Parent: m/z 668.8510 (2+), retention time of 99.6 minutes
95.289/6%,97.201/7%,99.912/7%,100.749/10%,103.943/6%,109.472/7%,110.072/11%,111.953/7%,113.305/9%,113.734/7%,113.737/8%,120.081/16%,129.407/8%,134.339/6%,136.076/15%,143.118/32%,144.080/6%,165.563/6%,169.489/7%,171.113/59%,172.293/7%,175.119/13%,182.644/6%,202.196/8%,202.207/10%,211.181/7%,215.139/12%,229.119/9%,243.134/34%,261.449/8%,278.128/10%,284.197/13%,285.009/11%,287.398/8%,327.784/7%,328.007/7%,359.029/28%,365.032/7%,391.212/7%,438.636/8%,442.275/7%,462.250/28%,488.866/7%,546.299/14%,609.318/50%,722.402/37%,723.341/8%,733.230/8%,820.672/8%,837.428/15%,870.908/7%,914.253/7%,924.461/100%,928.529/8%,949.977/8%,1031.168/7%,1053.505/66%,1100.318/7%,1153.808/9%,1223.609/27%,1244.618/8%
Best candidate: LGLESDLFALCR (prob. 99%)
Modifications: none
Error: +1.3 ppm
Cleavages seen: 11 of 11
Residues the ladder does not order: none
Peaks accounted for:
mz,ion
120.081,F immonium
143.118,a2
171.113,b2
175.119,y1
215.139,int LE-CO
229.119,int DL
243.134,int LE
278.128,y2
284.197,b3
391.212,y3
462.250,y4
609.318,y5
722.402,y6
837.428,y7
924.461,y8
1053.505,y9
1223.609,y11

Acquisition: The protease here was trypsin. Instrument = Q Exactive.